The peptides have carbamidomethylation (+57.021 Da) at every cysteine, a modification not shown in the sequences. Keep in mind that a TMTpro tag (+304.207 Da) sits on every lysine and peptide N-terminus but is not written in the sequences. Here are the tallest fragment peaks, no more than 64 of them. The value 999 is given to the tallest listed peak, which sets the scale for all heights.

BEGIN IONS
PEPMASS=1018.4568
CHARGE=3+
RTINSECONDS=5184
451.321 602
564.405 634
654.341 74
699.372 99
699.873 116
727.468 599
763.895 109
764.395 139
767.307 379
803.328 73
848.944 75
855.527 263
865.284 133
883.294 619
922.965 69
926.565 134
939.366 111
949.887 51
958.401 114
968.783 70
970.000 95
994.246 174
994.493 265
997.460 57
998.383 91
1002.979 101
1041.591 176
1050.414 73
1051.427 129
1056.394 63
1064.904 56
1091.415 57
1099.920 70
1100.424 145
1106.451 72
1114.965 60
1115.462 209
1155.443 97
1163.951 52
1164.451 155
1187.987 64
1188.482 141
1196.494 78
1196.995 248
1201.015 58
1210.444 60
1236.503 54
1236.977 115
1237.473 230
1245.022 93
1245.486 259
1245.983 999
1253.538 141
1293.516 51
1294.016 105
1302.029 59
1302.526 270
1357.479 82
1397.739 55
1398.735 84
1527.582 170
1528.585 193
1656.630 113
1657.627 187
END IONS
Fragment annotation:
  451.321 y1 +K
  564.405 y2 +L
  727.468 y3 +Y
  855.527 y4 +Q
  926.565 y5 +A
  1041.591 y6 +D
  1397.739 y9 +NNQ
  699.372 y9++
  763.895 y10++ +E
  848.944 y12++ +GL
  1050.414 b6
  1210.444 b7 +C
  1357.479 b8 +M[Oxidation]
  1527.582 b10 +GL
  1656.630 b11 +E
  803.328 b4-H2O
  699.873 y9++ isotope
  764.395 y10++ isotope
  1398.735 y9 isotope
  1528.585 b10 isotope
  1657.627 b11 isotope
Top hit: GY[Phospho]ESDNCM[Oxidation]GLENNQDAQYLK
Match confidence: 0.80
Could also be: GYES[Phospho]DNCM[Oxidation]GLENNQDAQYLK - 0.15
The fragments leave the site open.
Organism: Plasmodium falciparum

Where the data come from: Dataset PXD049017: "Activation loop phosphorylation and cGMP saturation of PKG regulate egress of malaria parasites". Organism: Plasmodium falciparum 3D7. The study examines how stimulation loop phosphorylation (T695) and cGMP binding regulate the Plasmodium falciparum cGMP-dependent protein kinase PKG during egress. Schizonts from a PKG-GFP control line and rapamycin-treated T695A and T695E mutant lines were synchronised with compound 2, released for 15 minutes, and profiled by TMTpro 18-plex phosphoproteomics. All conditions are mixed in each run. Sample details: strain: 3D7; material: schizonts; treatment: compound 2 for 2 h then washout for 15 min; extract: phosphopeptides (SMOAC TiO2 and Fe-NTA), high pH reversed-phase fraction; tmt mix: PKG-GFP control, pkg T695A and pkg T695E lines (rapamycin treated), 3 biological x 2 technical replicates; fraction: 4. The peptides result from digestion with trypsin. Instrument used: Orbitrap Eclipse. Fragmentation used: CID.